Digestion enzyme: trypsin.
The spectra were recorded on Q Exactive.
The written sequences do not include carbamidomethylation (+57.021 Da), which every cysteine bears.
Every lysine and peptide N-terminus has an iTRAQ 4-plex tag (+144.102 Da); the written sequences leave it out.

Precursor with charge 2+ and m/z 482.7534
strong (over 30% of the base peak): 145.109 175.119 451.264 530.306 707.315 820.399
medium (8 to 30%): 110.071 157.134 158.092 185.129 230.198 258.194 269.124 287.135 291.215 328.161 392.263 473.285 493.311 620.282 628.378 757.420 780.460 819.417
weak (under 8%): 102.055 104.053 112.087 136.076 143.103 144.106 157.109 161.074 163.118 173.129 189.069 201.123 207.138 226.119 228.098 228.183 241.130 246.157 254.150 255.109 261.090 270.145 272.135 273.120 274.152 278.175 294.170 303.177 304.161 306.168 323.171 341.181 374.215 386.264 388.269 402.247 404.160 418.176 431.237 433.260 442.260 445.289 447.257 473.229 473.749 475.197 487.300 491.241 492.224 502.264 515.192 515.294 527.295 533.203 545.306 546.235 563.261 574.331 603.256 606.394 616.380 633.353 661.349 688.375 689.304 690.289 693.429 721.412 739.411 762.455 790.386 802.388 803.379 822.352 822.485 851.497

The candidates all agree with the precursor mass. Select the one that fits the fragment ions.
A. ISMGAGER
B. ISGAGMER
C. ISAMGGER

Answer: B
Per candidate, the matched b and y ions number 7 for A, 12 for B and 7 for C.

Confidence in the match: firm
Labelled peaks:
- 707.315: y7
- 175.119: y1
- 145.109: cleaved tag
- 530.306: b5
- 620.282: y6
- 158.092: y1-17
- 473.285: b4
- 287.135: y2-17
- 258.194: b1
- 230.198: a1
- 492.224: y4
- 402.247: b3
- 690.289: y7-17
- 475.197: y4-17
- 273.120: SGAG internal
- 112.087: Imm-R-17
- 603.256: y6-17
- 661.349: b6
- 563.261: y5
- 418.176: y3-17
- 689.304: y7-18
- 790.386: b7
- 633.353: a6
- 104.053: Imm-M
- 473.749: p-18^2
- 445.289: a4
- 304.161: y2
- 157.109: y1-18
- 102.055: Imm-E
- 546.235: y5-17